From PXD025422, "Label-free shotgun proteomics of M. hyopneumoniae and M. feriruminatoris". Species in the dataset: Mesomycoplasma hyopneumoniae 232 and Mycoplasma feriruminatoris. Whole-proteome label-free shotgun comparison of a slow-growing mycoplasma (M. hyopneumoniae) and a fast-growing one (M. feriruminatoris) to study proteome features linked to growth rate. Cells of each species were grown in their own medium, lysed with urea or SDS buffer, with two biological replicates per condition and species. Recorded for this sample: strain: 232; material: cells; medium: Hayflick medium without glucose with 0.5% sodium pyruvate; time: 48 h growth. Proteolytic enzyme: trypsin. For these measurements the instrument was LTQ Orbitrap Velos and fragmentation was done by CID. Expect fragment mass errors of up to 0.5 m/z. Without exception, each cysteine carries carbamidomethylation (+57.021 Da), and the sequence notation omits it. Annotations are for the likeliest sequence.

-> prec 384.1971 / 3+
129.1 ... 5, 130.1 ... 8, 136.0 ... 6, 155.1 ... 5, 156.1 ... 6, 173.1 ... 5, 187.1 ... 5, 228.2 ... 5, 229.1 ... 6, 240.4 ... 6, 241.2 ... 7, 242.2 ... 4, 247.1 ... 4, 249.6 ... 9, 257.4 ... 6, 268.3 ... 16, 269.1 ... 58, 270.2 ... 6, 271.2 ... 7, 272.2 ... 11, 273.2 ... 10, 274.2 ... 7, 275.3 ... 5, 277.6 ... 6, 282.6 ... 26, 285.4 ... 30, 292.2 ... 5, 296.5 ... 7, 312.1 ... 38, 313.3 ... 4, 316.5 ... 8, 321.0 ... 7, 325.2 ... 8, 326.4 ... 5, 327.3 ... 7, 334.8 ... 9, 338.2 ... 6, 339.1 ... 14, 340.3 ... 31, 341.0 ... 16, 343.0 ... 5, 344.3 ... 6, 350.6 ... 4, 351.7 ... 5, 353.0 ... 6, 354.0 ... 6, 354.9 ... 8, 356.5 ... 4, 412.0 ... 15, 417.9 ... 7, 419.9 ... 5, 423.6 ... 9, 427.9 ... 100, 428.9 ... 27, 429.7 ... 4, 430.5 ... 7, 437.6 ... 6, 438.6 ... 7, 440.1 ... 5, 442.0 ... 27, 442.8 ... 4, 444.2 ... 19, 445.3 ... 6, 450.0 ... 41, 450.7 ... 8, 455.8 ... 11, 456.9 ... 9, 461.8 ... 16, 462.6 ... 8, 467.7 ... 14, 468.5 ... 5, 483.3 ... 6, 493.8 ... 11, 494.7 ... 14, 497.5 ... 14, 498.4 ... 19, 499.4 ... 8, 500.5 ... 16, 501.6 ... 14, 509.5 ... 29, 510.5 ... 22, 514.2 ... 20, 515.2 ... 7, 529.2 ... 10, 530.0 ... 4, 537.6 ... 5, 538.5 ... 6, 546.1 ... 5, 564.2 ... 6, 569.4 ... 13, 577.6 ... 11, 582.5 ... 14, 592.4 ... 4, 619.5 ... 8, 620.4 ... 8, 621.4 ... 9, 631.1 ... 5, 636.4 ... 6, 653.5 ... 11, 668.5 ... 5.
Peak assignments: 312.1 = y2 +HR, 498.4 = y4 +AD, 569.4 = y5 +A, 285.4 = y5++, 442.0 = y8++ +LTV, 269.1 = b2 +MH, 483.3 = b4 +LT, 582.5 = b5 +V, 653.5 = b6 +A, 499.4 = y4 13C
Best candidate: MHLTVAADHR (high, 95%)
Mods: none; Calculated mass: 1149.5713 Da; Observed mass: 1149.569 Da; Specificity: one end was not made by the enzyme; Order not fixed by the main ion series: M1-H2, L3-T4, A7-D8, H9-R10